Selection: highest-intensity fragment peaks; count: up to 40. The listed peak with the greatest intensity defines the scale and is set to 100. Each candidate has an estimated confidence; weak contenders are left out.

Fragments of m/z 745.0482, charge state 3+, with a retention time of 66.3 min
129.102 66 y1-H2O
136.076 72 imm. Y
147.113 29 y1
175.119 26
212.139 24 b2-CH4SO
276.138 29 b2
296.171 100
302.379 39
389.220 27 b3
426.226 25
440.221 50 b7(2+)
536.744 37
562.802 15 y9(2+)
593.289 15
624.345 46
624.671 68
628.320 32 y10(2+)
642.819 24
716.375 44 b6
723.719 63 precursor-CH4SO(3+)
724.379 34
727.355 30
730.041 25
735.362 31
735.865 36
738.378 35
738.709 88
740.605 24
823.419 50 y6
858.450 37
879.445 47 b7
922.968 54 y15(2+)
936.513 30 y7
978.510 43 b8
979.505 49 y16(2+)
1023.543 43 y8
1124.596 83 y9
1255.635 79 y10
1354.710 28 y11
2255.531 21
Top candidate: M[Oxidation]KLAQQYVMTSLQQEYKK
Confidence: 99%
Modifications: oxidation on M1; Molecular formula: C98H161N25O30S2; Intensity explained: 56%; Backbone bonds with an ion: 10 of 17; Protein's organism: Homo sapiens; Neutral mass: 2232.123 Da

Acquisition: The sample was taken from Homo sapiens. The sample: material: cultured breast cancer cells. The proteins were cleaved with trypsin. The data were collected using HCD fragmentation.